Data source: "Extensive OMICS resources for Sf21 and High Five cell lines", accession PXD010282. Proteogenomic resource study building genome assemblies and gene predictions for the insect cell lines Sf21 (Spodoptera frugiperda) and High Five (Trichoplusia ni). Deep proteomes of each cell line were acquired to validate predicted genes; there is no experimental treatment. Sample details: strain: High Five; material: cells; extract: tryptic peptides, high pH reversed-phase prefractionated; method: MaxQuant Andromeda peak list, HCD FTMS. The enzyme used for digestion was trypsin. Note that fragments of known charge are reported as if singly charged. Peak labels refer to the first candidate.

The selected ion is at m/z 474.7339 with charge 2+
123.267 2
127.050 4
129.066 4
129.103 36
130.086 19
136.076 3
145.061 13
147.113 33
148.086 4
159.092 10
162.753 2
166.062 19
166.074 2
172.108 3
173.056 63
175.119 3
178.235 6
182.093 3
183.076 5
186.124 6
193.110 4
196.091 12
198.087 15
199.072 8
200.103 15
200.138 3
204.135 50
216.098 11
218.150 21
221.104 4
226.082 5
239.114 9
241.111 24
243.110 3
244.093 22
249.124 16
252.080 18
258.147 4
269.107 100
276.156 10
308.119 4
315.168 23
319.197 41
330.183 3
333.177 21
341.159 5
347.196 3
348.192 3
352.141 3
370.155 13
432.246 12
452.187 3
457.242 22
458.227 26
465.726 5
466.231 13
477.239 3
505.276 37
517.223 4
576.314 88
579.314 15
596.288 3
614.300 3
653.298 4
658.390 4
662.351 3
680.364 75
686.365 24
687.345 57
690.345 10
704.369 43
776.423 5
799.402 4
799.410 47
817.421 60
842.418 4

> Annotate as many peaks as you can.
- y1 +K, 147.113
- y2 +G, 204.135
- y3 +E, 333.177
- y4 +V, 432.246
- y5 +F, 579.314
- y6 +T, 680.364
- y7 +H, 817.421
- b2 +MH, 269.107
- b3 +T, 370.155
- b4 +F, 517.223
- y1-H2O, 129.103
- y1-NH3, 130.086
- y2-H2O, 186.124
- y3-H2O, 315.168
- y6-H2O, 662.351
- y7-H2O, 799.410
- b3-H2O, 352.141
- a2, 241.111
- precursor-H2O^2, 465.726
- int(TFV-H2O), 330.183
- int(TFV), 348.192
- int(TFVE), 477.239

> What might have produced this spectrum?
MHTFVEGK
Posterior probability: 0.99

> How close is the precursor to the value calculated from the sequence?
Calc. m/z 474.7340, error -0.3 ppm.

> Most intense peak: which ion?
The ion observed at m/z 269.107 is b2. It represents the first 2 residues (MH), charge 1+.

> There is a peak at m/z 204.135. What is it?
That's y2 at m/z 204.135, in other words the last 2 residues (GK), charge 1+.